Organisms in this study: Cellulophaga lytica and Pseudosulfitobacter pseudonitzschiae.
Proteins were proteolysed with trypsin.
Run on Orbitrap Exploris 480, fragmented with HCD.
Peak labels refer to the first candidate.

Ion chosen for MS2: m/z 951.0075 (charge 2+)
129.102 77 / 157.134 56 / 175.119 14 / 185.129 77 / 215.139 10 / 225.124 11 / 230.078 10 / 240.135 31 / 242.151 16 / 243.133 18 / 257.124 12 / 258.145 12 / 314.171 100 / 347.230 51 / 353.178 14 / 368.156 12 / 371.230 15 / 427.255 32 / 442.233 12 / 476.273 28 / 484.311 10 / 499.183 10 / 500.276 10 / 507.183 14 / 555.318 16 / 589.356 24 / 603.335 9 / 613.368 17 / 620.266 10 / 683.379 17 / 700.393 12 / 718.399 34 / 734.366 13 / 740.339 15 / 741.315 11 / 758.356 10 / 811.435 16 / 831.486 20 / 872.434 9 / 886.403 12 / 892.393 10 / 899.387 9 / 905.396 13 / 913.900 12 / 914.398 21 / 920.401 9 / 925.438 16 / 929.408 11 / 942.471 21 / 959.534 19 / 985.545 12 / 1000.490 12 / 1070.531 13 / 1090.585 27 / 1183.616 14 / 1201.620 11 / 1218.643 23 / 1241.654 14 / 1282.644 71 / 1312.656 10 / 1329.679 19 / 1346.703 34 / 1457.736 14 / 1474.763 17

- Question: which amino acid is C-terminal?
  Serine, i.e. S.

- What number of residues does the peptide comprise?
  It has 16 residues.

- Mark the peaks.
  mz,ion
314.171,b3
185.129,b2
157.134,a2
347.230,y3
718.399,y6
1346.703,y11
427.255,b4
240.135,int EK-H2O
476.273,y4
1090.585,y9
589.356,y5
1218.643,y10
942.471,b8
831.486,y7
1329.679,y11-NH3
959.534,y8
243.133,int LE
1474.763,y12
683.379,b6
811.435,b7
555.318,b5
242.151,int LQ
925.438,b8-NH3
371.230,int LEK
1457.736,y12-NH3
1183.616,b10
1070.531,b9
257.124,int QQ
700.393,y6-H2O
258.145,int EK
225.124,int LE-H2O
1201.620,y10-NH3
215.139,int LE-CO
500.276,int ELEK
1312.656,b11
484.311,int LEKL

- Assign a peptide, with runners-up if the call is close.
  ALELQQQMQIELEKLS - 99%